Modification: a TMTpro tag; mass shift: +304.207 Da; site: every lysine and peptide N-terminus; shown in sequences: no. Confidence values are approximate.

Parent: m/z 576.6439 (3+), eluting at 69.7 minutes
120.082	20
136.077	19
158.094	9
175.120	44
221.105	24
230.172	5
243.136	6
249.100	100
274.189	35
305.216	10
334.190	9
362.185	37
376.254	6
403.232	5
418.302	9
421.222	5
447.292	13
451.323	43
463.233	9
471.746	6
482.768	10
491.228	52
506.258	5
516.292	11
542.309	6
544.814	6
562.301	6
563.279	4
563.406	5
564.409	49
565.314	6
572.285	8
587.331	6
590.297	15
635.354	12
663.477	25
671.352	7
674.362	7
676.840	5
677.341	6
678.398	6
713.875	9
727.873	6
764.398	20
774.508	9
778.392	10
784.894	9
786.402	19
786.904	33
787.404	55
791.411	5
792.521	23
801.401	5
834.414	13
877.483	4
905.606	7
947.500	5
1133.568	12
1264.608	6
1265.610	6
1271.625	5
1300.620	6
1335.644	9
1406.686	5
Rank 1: AAMGELYEREVR, 0.99
Mods: only the fixed ones
Monoisotopic mass: 1726.8997 Da
Error: +5.9 ppm
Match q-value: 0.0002
Species: Mus musculus
Precursor neutral mass: 1726.910 Da
Order taken from the database: M3-G4, Y7-R9
Interpreted peaks:
175.120	y1+
274.189	y2+
403.232	y3+
482.768	y7++
676.840	y11++
376.254	b1+
447.292	b2+
635.354	b4+
764.398	b5+
877.483	b6+
727.873	b10++
158.094	y1-NH3+
542.309	y4-NH3+
671.352	y5-NH3+
834.414	y6-NH3+
947.500	y7-NH3+
1133.568	y9-NH3+
1264.608	y10-NH3+
1335.644	y11-NH3+
562.301	internal LYER
136.077	imm(Y)
305.216	intact tag
677.341	y11++ isotope
1265.610	y10-NH3+ isotope

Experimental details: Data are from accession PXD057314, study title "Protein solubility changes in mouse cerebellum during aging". Derived from Mus musculus. The digest was prepared with trypsin. Fragmentation was carried out by HCD, with Orbitrap Exploris 480 as the instrument.